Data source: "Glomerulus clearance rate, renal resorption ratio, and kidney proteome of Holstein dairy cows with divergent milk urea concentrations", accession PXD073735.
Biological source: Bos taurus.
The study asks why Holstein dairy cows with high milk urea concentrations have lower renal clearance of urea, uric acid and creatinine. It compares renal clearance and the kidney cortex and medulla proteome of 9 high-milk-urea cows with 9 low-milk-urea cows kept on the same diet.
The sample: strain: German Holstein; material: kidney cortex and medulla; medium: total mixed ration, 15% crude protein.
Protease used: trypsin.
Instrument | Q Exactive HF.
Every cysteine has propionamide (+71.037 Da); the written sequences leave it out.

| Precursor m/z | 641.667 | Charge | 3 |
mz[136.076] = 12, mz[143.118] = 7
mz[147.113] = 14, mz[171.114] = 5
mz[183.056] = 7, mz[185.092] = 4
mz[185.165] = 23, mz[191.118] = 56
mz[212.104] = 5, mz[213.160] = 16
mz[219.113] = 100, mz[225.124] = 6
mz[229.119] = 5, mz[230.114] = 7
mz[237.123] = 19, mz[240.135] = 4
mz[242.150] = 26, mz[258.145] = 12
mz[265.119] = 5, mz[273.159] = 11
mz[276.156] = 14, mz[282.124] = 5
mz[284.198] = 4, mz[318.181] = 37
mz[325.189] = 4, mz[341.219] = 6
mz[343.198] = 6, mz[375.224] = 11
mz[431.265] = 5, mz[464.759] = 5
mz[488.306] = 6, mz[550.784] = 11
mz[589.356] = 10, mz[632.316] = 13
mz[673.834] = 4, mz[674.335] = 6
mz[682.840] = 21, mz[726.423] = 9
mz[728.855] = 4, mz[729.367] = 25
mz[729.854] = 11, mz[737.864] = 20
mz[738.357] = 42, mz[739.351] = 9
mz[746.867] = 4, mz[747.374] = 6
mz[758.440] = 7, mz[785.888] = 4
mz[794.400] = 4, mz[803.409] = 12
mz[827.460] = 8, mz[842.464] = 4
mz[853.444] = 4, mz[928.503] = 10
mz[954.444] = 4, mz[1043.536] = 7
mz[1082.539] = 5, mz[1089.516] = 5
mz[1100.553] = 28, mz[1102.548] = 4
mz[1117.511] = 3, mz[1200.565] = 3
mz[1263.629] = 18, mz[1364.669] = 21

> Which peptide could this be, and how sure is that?
FAVLQTYGDTTHTLVEK [confident]

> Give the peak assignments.
mz,ion
147.113,y1
276.156,y2
375.224,y3
488.306,y4
589.356,y5
827.460,y7
928.503,y8
464.759,y8^2
1043.536,y9
1100.553,y10
550.784,y10^2
1263.629,y11
632.316,y11^2
1364.669,y12
682.840,y12^2
746.867,y13^2
803.409,y14^2
219.113,b2
318.181,b3
431.265,b4
258.145,y2-18
1082.539,y10-18
673.834,y12-18^2
737.864,y13-18^2
738.357,y13-17^2
794.400,y14-18^2
191.118,a2
143.118,internal-AV-28
171.114,internal-AV
185.165,internal-VL-28
212.104,internal-QT-18
213.160,internal-VL
229.119,internal-VE
230.114,internal-QT
237.123,internal-TY-28
242.150,internal-LQ
265.119,internal-TY
284.198,internal-AVL
325.189,internal-LQT-18
341.219,internal-VLQ
343.198,internal-LQT
136.076,immonium Y
674.335,y12-18^2 M+1
747.374,y13^2 M+1